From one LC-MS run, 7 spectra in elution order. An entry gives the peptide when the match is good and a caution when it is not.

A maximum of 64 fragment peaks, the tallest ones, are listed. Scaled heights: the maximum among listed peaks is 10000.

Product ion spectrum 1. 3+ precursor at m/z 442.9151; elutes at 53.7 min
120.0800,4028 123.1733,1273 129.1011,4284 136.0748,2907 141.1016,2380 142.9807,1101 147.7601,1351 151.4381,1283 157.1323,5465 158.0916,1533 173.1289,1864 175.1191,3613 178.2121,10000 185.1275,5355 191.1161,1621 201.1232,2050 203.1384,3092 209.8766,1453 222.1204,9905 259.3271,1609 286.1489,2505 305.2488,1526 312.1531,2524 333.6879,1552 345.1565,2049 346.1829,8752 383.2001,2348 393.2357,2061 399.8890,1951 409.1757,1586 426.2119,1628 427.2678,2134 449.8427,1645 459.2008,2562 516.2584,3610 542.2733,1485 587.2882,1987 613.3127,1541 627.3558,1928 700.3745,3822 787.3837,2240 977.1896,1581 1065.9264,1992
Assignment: LALK(+114.04)C(+57.02)LAPGGGR, 99%
Mods: a diglycine remnant of ubiquitin on K4 and carbamidomethylation on C5
Theoretical neutral mass: 1325.7238 Da
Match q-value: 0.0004
From protein: Rho guanine nucleotide exchange factor 40 (ARHGEF40, Q8TER5)
Location: 119-130
Measured neutral mass: 1325.723 Da
Peaks accounted for:
| m/z | ion |
|---|---|
| 157.1323 | a(2) |
| 158.0916 | y(1)-17 |
| 175.1191 | y(1) |
| 185.1275 | b(2) |
| 222.1204 | y(5)^2+ |
| 345.1565 | internal-C(+57.02)LA |
| 346.1829 | y(4) |
| 426.2119 | y(5)-17 |
| 516.2584 | internal-LK(+114.04)C(+57.02) |
| 627.3558 | y(7) |
| 700.3745 | b(5) |
| 787.3837 | y(8) |

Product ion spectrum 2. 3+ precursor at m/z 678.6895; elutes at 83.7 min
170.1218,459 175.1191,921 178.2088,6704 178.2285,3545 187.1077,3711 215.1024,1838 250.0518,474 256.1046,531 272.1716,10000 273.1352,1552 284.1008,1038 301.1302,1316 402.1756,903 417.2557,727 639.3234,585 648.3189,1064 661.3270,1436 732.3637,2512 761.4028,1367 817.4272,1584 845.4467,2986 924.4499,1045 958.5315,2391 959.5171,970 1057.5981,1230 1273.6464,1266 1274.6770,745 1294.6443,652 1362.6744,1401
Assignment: DVLGTGAFSEVILAEDK(+114.04)R, 90%
Mods: a diglycine remnant of ubiquitin on K17
Theoretical neutral mass: 2033.0429 Da
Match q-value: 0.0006
From protein: Calcium/calmodulin-dependent protein kinase type 1 (CAMK1, Q14012)
Location: 24-41
Measured neutral mass: 2033.047 Da
Peaks accounted for:
| m/z | ion |
|---|---|
| 175.1191 | y(1) |
| 187.1077 | a(2) |
| 215.1024 | b(2) |
| 417.2557 | y(2) |
| 661.3270 | y(4) |
| 732.3637 | y(5) |
| 845.4467 | y(6) |
| 958.5315 | y(7) |
| 1057.5981 | y(8) |

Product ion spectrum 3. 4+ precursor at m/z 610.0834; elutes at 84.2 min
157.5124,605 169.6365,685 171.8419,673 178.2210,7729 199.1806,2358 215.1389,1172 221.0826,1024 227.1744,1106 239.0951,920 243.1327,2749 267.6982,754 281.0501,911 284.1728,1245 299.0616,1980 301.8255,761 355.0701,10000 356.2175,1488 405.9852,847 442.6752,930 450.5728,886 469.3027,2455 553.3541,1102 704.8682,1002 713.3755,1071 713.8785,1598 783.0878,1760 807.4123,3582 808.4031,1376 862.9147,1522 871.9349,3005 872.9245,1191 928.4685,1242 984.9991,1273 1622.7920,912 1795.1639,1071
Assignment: IILEIIEGMC(+57.02)YLHGK(+114.04)GVIHK, 90%
Mods: carbamidomethylation on C10 and a diglycine remnant of ubiquitin on K15
Theoretical neutral mass: 2436.3021 Da
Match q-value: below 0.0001
From protein: Receptor-interacting serine/threonine-protein kinase 1 (RIPK1, Q13546)
Location: 118-137
Measured neutral mass: 2436.304 Da
Peaks accounted for:
| m/z | ion |
|---|---|
| 199.1806 | a(2) |
| 227.1744 | b(2) |
| 284.1728 | y(2) |
| 356.2175 | internal-ILE |
| 469.3027 | b(4) |
| 553.3541 | y(5) |
| 704.8682 | y(11)-17^2+ |
| 713.3755 | y(11)^2+ |
| 713.8785 | y(11)^2+ isotope |
| 807.4123 | y(13)^2+ |
| 862.9147 | y(14)-18^2+ |
| 871.9349 | y(14)^2+ |
| 928.4685 | y(15)^2+ |
| 984.9991 | y(16)^2+ |

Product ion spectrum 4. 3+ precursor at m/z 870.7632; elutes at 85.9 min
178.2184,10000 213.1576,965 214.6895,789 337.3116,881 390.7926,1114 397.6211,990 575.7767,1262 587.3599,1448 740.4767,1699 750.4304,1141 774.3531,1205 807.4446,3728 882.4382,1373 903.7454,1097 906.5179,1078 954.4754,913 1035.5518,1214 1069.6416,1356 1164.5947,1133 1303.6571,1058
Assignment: GYVK(+114.04)DVDDGLQAAEEVGYPVMIK, 90%
Mods: a diglycine remnant of ubiquitin on K4
Theoretical neutral mass: 2609.2683 Da
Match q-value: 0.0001
From protein: Acetyl-CoA carboxylase 1 (ACACA, Q13085)
Location: 289-311
Measured neutral mass: 2609.268 Da
Peaks accounted for:
| m/z | ion |
|---|---|
| 587.3599 | y(5) |
| 750.4304 | y(6) |
| 807.4446 | y(7) |
| 906.5179 | y(8) |
| 1035.5518 | y(9) |
| 1164.5947 | y(10) |

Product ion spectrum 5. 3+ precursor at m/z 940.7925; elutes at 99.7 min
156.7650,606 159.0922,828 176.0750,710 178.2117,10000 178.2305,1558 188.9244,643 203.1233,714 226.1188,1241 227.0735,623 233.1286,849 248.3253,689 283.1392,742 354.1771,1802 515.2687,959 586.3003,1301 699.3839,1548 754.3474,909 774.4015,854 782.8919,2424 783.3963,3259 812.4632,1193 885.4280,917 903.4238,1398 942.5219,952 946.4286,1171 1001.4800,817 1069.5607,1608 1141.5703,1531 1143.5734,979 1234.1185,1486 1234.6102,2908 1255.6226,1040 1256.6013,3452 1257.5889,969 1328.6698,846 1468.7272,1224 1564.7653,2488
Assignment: (-17.03)-QK(+114.04)PNLGKYDDPPDWQEILTYFR, 85%; alternatively something unlisted, 15%
Mods: cyclisation to pyroglutamate on the N-terminus and a diglycine remnant of ubiquitin on K2
Theoretical neutral mass: 2819.3555 Da
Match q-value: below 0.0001
From protein: ATP-binding cassette sub-family E member 1 (ABCE1, P61221)
Location: 127-148
Measured neutral mass: 2819.356 Da
Peaks accounted for:
| m/z | ion |
|---|---|
| 159.0922 | immonium W |
| 226.1188 | b(3)^2+ |
| 283.1392 | b(4)^2+ |
| 354.1771 | b(2) |
| 586.3003 | y(4) |
| 699.3839 | y(5) |
| 782.8919 | y(12)^2+ |
| 783.3963 | y(12)^2+ isotope |
| 812.4632 | y(6) |
| 1069.5607 | y(8) |
| 1141.5703 | b(9) |
| 1234.1185 | y(20)^2+ |
| 1234.6102 | y(20)^2+ isotope |
| 1255.6226 | y(9) |
| 1256.6013 | b(10) |
| 1564.7653 | y(12) |

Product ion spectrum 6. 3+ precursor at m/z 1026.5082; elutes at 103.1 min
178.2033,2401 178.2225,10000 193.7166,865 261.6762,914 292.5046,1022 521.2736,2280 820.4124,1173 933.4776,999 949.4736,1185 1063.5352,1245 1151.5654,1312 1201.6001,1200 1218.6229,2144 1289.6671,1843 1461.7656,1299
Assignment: VGEK(+114.04)SAC(+57.02)SLESNLEGLAGVLEADLPNYK, 60%; alternatively something unlisted, 40%
Measured neutral mass: 3076.503 Da
Peaks accounted for:
| m/z | ion |
|---|---|
| 521.2736 | y(4) |
| 820.4124 | y(7) |
| 949.4736 | y(8) |
| 1201.6001 | y(11)-17 |
| 1218.6229 | y(11) |
| 1289.6671 | y(12) |

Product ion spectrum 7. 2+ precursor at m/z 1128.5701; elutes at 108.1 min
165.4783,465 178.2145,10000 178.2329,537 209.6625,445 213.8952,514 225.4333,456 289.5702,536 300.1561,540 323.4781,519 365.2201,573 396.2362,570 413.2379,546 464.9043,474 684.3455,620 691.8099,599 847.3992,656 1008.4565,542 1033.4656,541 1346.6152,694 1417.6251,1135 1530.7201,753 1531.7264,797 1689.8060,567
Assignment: DAIIAK(+114.04)LANQAADYFGDAFK, 90%
Mods: a diglycine remnant of ubiquitin on K6
Theoretical neutral mass: 2255.1222 Da
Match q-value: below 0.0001
From protein: Programmed cell death 6-interacting protein (PDCD6IP, Q8WUM4)
Location: 210-229
Measured neutral mass: 2255.126 Da
Peaks accounted for:
| m/z | ion |
|---|---|
| 300.1561 | b(3) |
| 365.2201 | y(3) |
| 413.2379 | b(4) |
| 684.3455 | y(6) |
| 847.3992 | y(7) |
| 1033.4656 | y(9) |
| 1346.6152 | y(12) |
| 1417.6251 | y(13) |
| 1530.7201 | y(14) |
| 1531.7264 | y(14) isotope |

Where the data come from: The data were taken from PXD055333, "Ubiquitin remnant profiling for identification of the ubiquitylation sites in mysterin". This sample is of Homo sapiens origin. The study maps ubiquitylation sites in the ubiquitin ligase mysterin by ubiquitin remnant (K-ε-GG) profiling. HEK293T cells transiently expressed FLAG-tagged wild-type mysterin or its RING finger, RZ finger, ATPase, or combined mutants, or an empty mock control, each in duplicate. Conditions of this sample: strain: HEK293T; material: cells; genotype: mysterin RING finger mutant (H4014N) overexpression; extract: K-ε-GG ubiquitin remnant peptide enrichment. Digested with trypsin. Instrument and fragmentation method: Orbitrap Fusion Lumos, HCD.